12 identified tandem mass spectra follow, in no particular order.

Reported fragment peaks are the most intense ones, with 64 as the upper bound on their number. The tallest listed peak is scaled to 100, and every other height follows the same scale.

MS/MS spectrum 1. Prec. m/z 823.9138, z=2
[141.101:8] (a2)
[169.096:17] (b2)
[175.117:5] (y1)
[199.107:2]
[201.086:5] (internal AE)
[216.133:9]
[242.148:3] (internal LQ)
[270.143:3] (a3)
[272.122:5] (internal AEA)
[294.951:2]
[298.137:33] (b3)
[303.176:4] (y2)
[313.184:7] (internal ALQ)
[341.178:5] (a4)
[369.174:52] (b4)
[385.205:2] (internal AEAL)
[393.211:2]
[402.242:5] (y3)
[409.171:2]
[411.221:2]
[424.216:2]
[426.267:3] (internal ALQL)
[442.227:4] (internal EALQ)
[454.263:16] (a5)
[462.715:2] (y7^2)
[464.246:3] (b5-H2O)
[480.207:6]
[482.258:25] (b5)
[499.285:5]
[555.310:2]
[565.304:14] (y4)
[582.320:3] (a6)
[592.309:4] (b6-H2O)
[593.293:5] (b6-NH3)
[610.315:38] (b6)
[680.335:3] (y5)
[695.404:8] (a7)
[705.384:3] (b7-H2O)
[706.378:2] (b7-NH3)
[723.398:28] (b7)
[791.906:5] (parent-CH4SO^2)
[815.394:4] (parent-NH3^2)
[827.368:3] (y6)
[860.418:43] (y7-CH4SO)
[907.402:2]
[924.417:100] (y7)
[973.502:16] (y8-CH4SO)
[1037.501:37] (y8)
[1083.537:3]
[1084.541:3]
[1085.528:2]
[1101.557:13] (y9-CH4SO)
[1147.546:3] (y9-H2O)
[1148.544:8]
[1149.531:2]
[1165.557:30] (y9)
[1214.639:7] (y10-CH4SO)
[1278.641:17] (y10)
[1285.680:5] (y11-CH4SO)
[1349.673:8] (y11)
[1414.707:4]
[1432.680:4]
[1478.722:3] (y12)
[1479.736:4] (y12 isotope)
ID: PAEALQLPM(ox)DYVQR (confident)
Modifications: oxidation on M9
Elemental formula: C72H115N19O23S
Share of listed intensity explained: 91%
Bond coverage: 12 of 13
Observed mass: 1645.813 Da

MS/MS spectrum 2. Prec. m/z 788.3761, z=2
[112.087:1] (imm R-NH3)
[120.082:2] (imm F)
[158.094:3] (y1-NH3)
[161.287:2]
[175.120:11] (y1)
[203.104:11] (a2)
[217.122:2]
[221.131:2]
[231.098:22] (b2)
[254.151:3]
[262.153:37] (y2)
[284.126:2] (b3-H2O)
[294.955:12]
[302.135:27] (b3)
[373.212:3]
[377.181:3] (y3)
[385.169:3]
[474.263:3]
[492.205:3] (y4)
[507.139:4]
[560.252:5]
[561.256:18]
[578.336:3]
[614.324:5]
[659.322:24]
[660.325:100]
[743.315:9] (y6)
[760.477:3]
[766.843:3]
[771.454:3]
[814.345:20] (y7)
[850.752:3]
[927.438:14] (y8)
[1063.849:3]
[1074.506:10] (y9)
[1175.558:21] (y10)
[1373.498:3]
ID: TEAVTFLANHDDSR (confident)
Modifications: none
Elemental formula: C66H102N20O25
Share of listed intensity explained: 49%
Bond coverage: 11 of 13
Observed mass: 1574.738 Da

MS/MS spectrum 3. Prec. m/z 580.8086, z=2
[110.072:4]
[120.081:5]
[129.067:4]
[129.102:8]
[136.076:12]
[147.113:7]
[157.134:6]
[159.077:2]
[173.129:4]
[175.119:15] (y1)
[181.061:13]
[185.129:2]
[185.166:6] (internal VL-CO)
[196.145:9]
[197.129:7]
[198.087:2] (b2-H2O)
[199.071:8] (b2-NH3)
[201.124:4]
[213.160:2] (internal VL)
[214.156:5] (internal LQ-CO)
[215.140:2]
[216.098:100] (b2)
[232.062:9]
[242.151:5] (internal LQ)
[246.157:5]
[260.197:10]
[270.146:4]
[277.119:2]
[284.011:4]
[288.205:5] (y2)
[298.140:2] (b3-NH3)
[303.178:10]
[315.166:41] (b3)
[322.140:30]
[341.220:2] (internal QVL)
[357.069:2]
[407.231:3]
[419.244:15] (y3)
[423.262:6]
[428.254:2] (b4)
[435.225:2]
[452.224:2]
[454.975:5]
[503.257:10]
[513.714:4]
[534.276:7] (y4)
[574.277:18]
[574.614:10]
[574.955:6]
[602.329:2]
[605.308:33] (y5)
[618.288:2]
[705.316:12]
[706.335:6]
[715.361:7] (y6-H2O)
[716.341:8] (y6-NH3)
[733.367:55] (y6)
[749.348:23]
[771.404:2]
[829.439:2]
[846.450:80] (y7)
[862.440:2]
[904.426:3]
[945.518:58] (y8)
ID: SQVLQADMLR (confident)
Modifications: none
Elemental formula: C48H85N15O16S
Share of listed intensity explained: 62%
Bond coverage: 8 of 9
Observed mass: 1159.603 Da

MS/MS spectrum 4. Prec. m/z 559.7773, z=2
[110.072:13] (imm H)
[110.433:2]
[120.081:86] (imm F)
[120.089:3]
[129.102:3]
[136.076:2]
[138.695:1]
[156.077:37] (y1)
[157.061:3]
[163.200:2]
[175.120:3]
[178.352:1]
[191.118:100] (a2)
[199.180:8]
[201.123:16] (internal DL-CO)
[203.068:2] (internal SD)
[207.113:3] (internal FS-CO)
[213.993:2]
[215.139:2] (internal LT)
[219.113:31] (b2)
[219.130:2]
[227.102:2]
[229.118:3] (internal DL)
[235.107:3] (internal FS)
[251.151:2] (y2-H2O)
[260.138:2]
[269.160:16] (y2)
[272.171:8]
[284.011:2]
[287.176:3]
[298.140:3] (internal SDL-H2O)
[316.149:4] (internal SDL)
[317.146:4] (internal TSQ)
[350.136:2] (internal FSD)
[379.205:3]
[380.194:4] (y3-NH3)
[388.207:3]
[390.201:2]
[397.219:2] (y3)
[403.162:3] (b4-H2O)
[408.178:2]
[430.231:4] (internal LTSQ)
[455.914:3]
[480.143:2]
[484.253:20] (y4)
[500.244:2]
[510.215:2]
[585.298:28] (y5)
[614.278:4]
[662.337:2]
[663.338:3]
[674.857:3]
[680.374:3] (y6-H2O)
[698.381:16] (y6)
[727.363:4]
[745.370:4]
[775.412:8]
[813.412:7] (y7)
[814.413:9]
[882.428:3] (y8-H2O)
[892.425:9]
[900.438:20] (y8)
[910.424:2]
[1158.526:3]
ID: AFSDLTSQLH (confident)
Modifications: none
Elemental formula: C49H75N13O17
Share of listed intensity explained: 79%
Bond coverage: 8 of 9
Observed mass: 1117.540 Da

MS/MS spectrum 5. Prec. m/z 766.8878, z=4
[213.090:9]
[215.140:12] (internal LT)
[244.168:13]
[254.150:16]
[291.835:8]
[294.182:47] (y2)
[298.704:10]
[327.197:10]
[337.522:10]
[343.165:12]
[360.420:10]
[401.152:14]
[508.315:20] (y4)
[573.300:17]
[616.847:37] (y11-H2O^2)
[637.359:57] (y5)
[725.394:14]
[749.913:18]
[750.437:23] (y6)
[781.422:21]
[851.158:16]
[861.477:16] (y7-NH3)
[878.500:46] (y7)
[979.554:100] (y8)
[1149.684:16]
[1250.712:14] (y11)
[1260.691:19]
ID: MQKGGNMKEVFTRFC(cam)TGLTQIETLFK (probable)
Modifications: carbamidomethylation on C15
Elemental formula: C135H218N36O39S3
Share of listed intensity explained: 62%
Bond coverage: 7 of 25
Observed mass: 3063.522 Da

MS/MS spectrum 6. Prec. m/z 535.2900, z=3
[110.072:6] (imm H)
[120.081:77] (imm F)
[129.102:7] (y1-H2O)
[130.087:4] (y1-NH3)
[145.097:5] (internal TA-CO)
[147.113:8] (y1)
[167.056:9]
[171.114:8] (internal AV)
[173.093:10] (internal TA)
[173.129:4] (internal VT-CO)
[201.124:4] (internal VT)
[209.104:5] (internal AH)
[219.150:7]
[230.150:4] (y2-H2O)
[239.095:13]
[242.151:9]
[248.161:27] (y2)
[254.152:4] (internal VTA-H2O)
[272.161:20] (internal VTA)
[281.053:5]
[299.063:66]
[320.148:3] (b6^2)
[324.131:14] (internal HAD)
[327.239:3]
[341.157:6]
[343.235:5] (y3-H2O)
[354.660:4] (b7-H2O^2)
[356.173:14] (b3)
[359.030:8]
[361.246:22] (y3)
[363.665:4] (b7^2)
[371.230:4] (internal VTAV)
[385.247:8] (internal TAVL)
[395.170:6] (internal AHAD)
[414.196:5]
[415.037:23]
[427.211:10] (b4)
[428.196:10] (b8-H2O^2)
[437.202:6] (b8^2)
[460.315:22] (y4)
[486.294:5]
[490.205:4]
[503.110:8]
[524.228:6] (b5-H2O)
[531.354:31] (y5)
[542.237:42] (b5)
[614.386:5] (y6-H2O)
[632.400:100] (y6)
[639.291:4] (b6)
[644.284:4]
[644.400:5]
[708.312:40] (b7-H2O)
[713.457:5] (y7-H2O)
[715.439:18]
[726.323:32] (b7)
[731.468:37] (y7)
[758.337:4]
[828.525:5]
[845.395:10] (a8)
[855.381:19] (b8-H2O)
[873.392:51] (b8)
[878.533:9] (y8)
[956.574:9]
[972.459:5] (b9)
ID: FAHADPSFVTAVLTK (confident)
Modifications: none
Elemental formula: C75H114N18O21
Share of listed intensity explained: 77%
Bond coverage: 12 of 14
Observed mass: 1602.848 Da

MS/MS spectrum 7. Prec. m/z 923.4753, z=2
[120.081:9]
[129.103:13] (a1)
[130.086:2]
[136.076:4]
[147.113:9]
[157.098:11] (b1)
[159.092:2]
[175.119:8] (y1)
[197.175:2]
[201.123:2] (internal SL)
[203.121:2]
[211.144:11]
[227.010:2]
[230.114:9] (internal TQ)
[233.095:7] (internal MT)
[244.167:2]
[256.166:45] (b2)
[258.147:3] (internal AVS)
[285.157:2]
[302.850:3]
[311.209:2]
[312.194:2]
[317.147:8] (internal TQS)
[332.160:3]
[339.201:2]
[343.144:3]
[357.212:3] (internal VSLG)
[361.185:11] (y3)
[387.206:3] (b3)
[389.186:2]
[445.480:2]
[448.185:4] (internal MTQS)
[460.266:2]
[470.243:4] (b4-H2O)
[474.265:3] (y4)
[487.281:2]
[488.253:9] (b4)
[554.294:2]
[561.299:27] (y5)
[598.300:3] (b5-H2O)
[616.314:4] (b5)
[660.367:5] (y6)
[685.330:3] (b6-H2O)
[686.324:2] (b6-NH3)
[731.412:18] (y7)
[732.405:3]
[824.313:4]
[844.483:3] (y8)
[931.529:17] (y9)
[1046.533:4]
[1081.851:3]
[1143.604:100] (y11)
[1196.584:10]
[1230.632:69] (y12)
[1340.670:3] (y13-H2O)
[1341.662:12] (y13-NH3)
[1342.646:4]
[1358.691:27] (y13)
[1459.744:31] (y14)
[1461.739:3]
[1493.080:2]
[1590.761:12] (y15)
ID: (carb)-IVMTQSPDSLAVSLGER (confident)
Modifications: carbamylation on the N-terminus
Elemental formula: C77H132N22O28S
Share of listed intensity explained: 82%
Bond coverage: 14 of 16
Observed mass: 1844.936 Da

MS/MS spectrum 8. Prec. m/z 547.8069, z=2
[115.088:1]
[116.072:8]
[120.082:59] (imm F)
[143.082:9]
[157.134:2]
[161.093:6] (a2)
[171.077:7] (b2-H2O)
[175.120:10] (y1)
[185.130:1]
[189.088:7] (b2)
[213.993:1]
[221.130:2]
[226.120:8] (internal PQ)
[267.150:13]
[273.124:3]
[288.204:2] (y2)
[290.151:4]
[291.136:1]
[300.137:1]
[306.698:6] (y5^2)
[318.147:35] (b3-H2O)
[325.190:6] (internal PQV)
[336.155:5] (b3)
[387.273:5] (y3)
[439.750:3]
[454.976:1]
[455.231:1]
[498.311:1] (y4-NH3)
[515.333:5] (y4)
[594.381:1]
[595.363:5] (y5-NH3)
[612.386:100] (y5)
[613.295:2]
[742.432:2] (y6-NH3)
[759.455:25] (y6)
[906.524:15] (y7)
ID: STFFPQVLR (confident)
Modifications: none
Elemental formula: C52H79N13O13
Share of listed intensity explained: 85%
Bond coverage: 7 of 8
Observed mass: 1093.599 Da

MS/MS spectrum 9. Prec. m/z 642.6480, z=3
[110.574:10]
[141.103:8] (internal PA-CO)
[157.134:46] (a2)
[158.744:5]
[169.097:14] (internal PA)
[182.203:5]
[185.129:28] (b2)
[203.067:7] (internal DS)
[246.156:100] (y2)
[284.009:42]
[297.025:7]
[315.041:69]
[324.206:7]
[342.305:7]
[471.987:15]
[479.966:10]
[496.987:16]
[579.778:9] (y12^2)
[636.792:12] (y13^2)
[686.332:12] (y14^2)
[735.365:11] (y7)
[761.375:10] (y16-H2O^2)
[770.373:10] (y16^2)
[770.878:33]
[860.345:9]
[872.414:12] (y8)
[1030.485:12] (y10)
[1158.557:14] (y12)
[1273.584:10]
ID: LADSPAVNGATGHSSSLDAR (probable)
Modifications: none
Elemental formula: C78H128N26O31
Share of listed intensity explained: 55%
Bond coverage: 9 of 19
Observed mass: 1924.922 Da

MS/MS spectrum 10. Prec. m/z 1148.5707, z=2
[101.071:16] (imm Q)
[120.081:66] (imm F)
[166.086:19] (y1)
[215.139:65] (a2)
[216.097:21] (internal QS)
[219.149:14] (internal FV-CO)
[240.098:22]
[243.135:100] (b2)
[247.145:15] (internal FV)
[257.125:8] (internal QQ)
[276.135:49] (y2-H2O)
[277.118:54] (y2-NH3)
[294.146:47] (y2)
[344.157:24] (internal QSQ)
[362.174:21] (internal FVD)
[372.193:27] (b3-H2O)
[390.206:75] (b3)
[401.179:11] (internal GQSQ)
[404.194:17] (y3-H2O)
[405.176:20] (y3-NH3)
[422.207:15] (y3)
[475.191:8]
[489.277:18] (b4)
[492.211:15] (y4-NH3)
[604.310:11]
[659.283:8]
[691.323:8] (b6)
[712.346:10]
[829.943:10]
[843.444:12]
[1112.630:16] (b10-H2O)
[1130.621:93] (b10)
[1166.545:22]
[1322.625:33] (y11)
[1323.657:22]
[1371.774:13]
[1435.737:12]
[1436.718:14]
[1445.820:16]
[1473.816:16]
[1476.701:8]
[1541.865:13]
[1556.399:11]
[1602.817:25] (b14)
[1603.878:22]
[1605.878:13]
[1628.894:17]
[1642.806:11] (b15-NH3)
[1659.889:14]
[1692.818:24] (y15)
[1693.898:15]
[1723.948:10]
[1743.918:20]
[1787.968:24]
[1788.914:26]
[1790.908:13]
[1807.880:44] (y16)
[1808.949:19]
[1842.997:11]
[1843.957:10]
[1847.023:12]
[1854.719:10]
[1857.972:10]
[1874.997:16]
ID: ELFVDSGLLRPM(ox)VEGQSQQF (confident)
Modifications: oxidation on M12
Elemental formula: C101H158N26O33S
Share of listed intensity explained: 67%
Bond coverage: 11 of 19
Observed mass: 2295.127 Da

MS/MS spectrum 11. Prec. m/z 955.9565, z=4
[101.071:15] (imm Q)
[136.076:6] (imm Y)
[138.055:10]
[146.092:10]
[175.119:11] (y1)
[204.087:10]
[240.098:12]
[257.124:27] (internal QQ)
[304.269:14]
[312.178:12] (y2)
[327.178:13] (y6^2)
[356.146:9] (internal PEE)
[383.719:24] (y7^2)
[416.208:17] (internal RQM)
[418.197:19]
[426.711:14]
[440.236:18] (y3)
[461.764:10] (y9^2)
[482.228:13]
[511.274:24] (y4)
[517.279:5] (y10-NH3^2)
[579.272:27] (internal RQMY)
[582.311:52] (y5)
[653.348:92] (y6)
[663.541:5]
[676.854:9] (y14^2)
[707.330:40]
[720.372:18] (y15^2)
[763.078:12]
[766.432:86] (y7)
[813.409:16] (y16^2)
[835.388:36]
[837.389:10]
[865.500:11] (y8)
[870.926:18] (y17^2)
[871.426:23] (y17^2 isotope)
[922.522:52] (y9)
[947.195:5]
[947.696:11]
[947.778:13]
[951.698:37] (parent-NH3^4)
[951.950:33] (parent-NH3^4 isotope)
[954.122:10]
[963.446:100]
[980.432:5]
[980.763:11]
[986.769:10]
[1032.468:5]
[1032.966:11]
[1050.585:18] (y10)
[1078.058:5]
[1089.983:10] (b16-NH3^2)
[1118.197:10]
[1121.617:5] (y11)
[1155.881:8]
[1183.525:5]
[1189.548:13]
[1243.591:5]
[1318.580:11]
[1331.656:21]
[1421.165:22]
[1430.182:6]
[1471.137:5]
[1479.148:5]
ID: (carb)-HYKRQMYQQQPEEYKDWSSGSAQGVIAAAQHR (probable)
Modifications: carbamylation on the N-terminus
Elemental formula: C165H246N52O52S
Share of listed intensity explained: 58%
Bond coverage: 15 of 31
Observed mass: 3819.797 Da

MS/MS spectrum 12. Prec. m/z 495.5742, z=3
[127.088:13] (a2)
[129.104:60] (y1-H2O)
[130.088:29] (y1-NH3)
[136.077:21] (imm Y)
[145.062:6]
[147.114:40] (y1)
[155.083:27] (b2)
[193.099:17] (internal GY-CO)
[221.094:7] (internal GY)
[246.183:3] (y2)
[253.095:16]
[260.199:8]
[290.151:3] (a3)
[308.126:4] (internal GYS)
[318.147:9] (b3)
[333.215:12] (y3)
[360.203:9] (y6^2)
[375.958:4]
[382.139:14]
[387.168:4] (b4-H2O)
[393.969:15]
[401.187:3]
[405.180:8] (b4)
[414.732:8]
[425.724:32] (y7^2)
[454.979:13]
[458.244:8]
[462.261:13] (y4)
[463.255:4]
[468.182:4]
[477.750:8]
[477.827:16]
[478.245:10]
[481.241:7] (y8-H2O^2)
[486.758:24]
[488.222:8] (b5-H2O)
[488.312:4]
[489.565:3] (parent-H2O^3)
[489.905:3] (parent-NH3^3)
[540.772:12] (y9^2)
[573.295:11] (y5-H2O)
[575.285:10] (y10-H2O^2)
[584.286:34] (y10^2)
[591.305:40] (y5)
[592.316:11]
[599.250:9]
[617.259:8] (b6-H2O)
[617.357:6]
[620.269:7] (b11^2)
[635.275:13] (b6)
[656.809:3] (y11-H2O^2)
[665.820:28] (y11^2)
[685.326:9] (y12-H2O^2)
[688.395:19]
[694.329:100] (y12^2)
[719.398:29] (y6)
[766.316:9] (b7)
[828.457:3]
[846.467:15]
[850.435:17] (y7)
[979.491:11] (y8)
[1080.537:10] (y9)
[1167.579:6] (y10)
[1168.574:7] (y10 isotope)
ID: PGYSTEMKEESVK (confident)
Modifications: none
Elemental formula: C63H101N15O24S
Share of listed intensity explained: 76%
Bond coverage: 12 of 12
Observed mass: 1483.701 Da

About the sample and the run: The sample comes from Homo sapiens. The experiment used HCD for fragmentation.